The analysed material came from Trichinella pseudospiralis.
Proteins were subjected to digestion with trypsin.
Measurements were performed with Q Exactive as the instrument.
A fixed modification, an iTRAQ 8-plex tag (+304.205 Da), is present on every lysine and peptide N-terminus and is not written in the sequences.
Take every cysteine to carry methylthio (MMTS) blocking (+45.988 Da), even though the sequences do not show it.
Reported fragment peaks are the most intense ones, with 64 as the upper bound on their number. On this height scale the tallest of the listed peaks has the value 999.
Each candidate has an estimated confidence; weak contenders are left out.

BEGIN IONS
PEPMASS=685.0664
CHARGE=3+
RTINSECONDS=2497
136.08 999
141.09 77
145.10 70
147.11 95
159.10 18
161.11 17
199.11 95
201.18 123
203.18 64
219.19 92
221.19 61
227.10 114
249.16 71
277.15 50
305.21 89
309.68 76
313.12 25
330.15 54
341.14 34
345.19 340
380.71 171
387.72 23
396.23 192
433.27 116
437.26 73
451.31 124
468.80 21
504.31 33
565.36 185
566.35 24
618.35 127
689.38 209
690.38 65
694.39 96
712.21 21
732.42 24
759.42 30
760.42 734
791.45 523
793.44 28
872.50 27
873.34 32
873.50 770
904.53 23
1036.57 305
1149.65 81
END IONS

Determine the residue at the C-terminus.
Lysine, symbol K.

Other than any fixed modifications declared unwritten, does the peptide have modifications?
No reportable modification.

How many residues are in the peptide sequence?
13 residues in total.

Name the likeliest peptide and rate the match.
QANAAIYLLPENK
Confidence: 99%

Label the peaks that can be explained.
y1 451.31
y2 565.36
y3 694.39
y4 791.45
y4++ 396.23
y5 904.53
b1 433.27
b2 504.31
b3 618.35
b4 689.38
b5 760.42
b6 873.50
b7 1036.57
b8 1149.65
y4-NH3++ 387.72
int(PE-CO) 199.11
int(PE) 227.10
int(IY-CO) 249.16
int(IY) 277.15
int(PEN) 341.14
immonium Y 136.08

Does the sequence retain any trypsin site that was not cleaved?
Zero.

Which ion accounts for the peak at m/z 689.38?
m/z 689.38 is identified as b4, representing the first 4 residues (QANA), charge 1+.